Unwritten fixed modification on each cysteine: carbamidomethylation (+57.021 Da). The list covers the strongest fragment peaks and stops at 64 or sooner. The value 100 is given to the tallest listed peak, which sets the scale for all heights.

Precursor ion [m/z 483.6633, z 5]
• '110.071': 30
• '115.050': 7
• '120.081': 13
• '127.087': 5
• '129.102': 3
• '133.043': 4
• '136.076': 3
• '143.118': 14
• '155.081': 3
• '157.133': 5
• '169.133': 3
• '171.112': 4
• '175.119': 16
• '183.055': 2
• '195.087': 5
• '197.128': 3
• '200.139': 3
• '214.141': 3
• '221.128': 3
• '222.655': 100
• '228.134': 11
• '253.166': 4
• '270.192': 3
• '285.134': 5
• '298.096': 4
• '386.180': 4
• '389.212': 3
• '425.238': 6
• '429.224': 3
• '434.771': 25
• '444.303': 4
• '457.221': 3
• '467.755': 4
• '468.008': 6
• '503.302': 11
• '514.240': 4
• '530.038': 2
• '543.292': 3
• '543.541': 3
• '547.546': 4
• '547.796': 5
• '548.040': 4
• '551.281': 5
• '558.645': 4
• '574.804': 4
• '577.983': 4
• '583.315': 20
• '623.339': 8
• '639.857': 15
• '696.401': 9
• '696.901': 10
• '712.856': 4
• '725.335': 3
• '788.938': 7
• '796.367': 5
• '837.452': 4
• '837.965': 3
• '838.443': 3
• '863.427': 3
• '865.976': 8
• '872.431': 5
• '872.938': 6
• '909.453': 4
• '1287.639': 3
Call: GGLATFHGPGQLLCHPVLDLRR
Probability correct: 0.99
PTMs: only the fixed ones; Molecular formula: C107H172N34O28S; Monoisotopic mass: 2413.2801 Da; Matched intensity: 78%; From protein: Octanoyl-[acyl-carrier-protein]:protein N-octanoyltransferase LIPT2, mitochondrial (LIPT2, A6NK58); Location: 86-107; Order not fixed by the main ion series: A4-F6, G10-Q11, P16-D19, L20-R21
Interpreted peaks: imm H (110.071), b2 (115.050), imm F (120.081), int. GP-CO (127.087), imm C(cam) (133.043), int. GL-CO (143.118), int. GP (155.081), int. PV-CO (169.133), int. GL (171.112), y1 (175.119), int. HG (195.087), int. PV (197.128), a3 (200.139), y3-NH3 2+ (214.141), y3 2+ (222.655), b3 (228.134), int. LR (270.192), int. FH (285.134), int. CH (298.096), int. TFH (386.180), y9 3+ (389.212), int. PVLD (425.238), y7 2+ (434.771), y3 (444.303), int. ATFH (457.221), y8 2+ (503.302), y14 3+ (558.645), y9-NH3 2+ (574.804), y9 2+ (583.315), y16 3+ (623.339), y10 2+ (639.857), y11 2+ (696.401), y11 2+ 13C (696.901), y13 2+ (788.938), b17-NH3 2+ (863.427), y15 2+ (865.976)

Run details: Sample species: Homo sapiens. Recorded for this sample: material: ejaculated spermatozoa. The enzyme used for digestion was trypsin. The fragmentation method was HCD.